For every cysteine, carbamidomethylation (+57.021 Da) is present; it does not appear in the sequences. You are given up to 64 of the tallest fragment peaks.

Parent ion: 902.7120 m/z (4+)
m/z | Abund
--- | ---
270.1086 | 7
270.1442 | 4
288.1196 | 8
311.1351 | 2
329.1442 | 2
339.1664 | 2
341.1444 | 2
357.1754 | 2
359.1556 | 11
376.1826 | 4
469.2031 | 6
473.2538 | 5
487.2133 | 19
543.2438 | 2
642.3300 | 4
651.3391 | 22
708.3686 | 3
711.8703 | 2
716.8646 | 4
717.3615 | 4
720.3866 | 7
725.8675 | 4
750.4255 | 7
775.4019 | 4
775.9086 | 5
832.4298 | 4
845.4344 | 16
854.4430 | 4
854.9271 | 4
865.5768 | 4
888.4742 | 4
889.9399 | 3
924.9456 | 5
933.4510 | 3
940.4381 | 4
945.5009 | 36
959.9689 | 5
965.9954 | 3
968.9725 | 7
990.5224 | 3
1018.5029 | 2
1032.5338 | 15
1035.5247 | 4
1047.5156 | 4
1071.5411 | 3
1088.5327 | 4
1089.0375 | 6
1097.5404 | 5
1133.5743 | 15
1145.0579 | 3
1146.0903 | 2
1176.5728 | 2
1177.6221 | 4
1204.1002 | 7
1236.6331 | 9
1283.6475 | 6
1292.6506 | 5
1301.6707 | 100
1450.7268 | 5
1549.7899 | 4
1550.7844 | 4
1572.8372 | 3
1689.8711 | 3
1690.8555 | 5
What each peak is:
mz,ion
720.3866,y7
945.5009,y9
473.2538,y9^2
1032.5338,y10
1133.5743,y11
1301.6707,y13
651.3391,y13^2
1572.8372,y16
288.1196,b3
359.1556,b4
487.2133,b5
1236.6331,b12
832.4298,b17^2
889.9399,b18^2
933.4510,b19^2
968.9725,b20^2
1018.5029,b21^2
1097.5404,b23^2
1283.6475,y13-H2O
642.3300,y13-H2O^2
1292.6506,y27-NH3^2
270.1086,b3-H2O
341.1444,b4-H2O
469.2031,b5-H2O
924.9456,b19-NH3^2
959.9689,b20-H2O^2
1088.5327,b23-H2O^2
1089.0375,b23-NH3^2
270.1442,internal PAT
311.1351,internal EAQ-H2O
329.1442,internal EAQ
357.1754,internal PATS
543.2438,internal PSSGVD
Call: ASEAQPPVARTQPSSGVDSAVGTLPATSPQSTSVQAK
Reliability: probable, 90%
Error: +1.8 ppm | Bonds covered: 15 of 36 | Protein: Treacle protein (TCOF1, Q13428) | Observed mass: 3606.819 Da

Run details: This sample is of Homo sapiens origin. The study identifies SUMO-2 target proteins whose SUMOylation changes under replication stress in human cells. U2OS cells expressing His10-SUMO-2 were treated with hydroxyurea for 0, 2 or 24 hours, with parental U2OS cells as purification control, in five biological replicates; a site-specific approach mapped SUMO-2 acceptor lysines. Experimental condition: strain: U2OS; treatment: hydroxyurea; time: 24 h; extract: His10-SUMO-2 conjugate purification (denaturing). Proteins were proteolysed with trypsin. The fragments were produced by HCD.